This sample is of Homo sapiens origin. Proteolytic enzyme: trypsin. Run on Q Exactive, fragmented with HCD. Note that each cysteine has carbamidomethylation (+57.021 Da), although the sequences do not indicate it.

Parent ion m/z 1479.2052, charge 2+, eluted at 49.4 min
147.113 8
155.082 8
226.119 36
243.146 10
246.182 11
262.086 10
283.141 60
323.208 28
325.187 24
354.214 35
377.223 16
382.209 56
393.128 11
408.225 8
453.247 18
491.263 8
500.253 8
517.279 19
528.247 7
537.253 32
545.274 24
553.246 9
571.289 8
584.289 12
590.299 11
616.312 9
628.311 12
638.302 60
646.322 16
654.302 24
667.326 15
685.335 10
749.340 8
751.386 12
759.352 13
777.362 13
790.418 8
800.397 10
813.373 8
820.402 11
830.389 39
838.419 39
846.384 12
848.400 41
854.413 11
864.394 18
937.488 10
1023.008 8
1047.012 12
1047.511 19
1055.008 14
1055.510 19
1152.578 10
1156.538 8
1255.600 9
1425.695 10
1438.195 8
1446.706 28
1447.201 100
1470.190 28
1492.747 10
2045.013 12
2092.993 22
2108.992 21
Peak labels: 147.11 -> y1, 155.08 -> b2, 226.12 -> int(PQ), 246.18 -> y2, 262.09 -> int(TC), 283.14 -> b3, 323.21 -> int(PPK), 325.19 -> int(PQV), 354.21 -> a4, 377.22 -> y3, 382.21 -> b4, 393.13 -> int(TCM), 517.28 -> a5, 528.25 -> b5-17, 537.25 -> y4, 545.27 -> b5, 628.31 -> b6-18, 638.30 -> y5, 646.32 -> b6, 751.39 -> y6, 759.35 -> b7-18, 777.36 -> b7, 820.40 -> y7-18, 830.39 -> b8-18, 838.42 -> y7, 848.40 -> b8, 937.49 -> y8, 1023.01 -> y18-64^2, 1055.01 -> y18^2, 1055.51 -> y18^2 iso1, 1152.58 -> y10, 1446.71 -> parent-64^2, 1447.20 -> parent-64^2 iso1, 1470.19 -> parent-17^2, 2045.01 -> y18-64, 2108.99 -> y18
Likeliest peptide: GPQVYTMAPPKEEM(ox)TQSQVSITCMVK selected as M+1
Conf.: probable
Chemical formula: C125H206N32O42S4 | Bond coverage: 16 of 25 | Measured neutral mass: 2956.396 Da (M+1 peak) | Stretches of unproven order: G1-P2, P9-Q16, S17-Q18